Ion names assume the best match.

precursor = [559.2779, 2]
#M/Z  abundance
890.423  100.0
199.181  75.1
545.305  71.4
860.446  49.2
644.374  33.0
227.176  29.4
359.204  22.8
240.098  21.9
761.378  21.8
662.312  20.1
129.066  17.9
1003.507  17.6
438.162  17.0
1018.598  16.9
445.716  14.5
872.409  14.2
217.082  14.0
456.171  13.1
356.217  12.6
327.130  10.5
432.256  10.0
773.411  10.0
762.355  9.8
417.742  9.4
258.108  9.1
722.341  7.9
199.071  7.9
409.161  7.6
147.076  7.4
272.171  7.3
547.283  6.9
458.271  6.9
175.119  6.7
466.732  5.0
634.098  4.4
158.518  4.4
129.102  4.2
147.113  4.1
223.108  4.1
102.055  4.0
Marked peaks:
102.06 a1
175.12 y1
240.10 b2-H2O
258.11 b2
272.17 y2
327.13 b3-H2O
359.20 y3
456.17 b4-H2O
458.27 y4
545.31 y5
644.37 y6
773.41 y7
860.45 y8
Top candidate: EQSEVSVSPR [0.99]
PTMs: none
Elemental formula: C45H76N14O19
Calculated mass: 1116.5411 Da
Precursor mass error: +0.1 ppm
Explained intensity: 36%
Backbone bonds with an ion: 8 of 9
Protein match: Arginine/serine-rich coiled-coil protein 2 (RSRC2, Q7L4I2)
Order not fixed by the main ion series: E1-Q2

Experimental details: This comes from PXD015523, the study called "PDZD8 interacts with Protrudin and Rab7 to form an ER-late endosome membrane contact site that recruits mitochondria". Material from Homo sapiens was analysed. Conditions of this sample: strain: HCT116; material: cells; treatment: DSP crosslinking; extract: immunoprecipitation, on-bead tryptic digest. Proteins were cut into peptides with trypsin. Recorded on Q Exactive Plus. The peak lists were processed by MaxQuant, which moves fragments of known charge to their 1+ m/z.